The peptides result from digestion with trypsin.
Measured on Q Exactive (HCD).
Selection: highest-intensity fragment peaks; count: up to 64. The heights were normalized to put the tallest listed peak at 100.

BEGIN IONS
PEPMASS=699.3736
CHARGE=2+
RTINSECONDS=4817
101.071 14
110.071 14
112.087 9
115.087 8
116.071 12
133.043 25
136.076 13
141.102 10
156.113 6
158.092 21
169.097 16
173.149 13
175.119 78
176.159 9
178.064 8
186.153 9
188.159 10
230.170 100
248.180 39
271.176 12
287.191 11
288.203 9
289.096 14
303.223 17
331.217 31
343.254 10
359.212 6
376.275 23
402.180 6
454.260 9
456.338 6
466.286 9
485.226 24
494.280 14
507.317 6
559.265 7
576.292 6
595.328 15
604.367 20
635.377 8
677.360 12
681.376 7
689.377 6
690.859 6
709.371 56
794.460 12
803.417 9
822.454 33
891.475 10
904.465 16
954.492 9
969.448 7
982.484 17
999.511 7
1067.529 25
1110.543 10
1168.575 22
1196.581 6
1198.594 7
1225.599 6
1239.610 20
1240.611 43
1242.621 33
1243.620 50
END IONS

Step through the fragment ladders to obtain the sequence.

The neutral mass is 1396.733 Da for the 2+ precursor at m/z 699.3736.

y ladder, read from the C-terminal end, beginning with water plus a proton (19.018):
y1 175.119: +156.101 = R
y2 288.203: +113.084 = L/I
y4 576.292: +288.089 = perhaps C(+57.02) + Q (order unknown)
y5 689.377: +113.085 = L/I
y6 803.417: +114.040 = N
y7 904.465: +101.048 = T
y8 1067.529: +163.064 = Y
From the last y ion to the whole peptide (MH+): 330.21 = T with the terminal +229.16

b ions, from the N-terminus, starting at a proton (1.007):
b1 331.217: +330.210 = T with the terminal +229.16
b2 494.280: +163.063 = Y
b3 595.328: +101.048 = T
b4 709.371: +114.043 = N
b5 822.454: +113.083 = L/I
b6 982.484: +160.030 = C(+57.02)
b7 1110.543: +128.059 = Q
Difference between MH+ less water and the last b ion: 269.19 = perhaps L/I + R (order unknown)

The matching peptide is [TMT6plex]-TYTNLC[Carbamidomethyl]QLR; 1396.734 Da is its calculated mass. The mass differences alone cannot distinguish L from I.

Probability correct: 0.99
Peak labels:
101.071  imm(Q)
112.087  imm(R-NH3)
133.043  imm(C(cam))
136.076  imm(Y)
158.092  y1-NH3
175.119  y1
230.170  cleaved tag
271.176  y2-NH3
288.203  y2
303.223  a1
331.217  b1
402.180  LC[Carbamidomethyl]Q internal
466.286  a2
494.280  b2
559.265  y4-NH3
576.292  y4
595.328  b3
681.376  a4
689.377  y5
690.859  p-NH3++
709.371  b4
794.460  a5
803.417  y6
822.454  b5
904.465  y7
954.492  a6
982.484  b6
1067.529  y8
1110.543  b7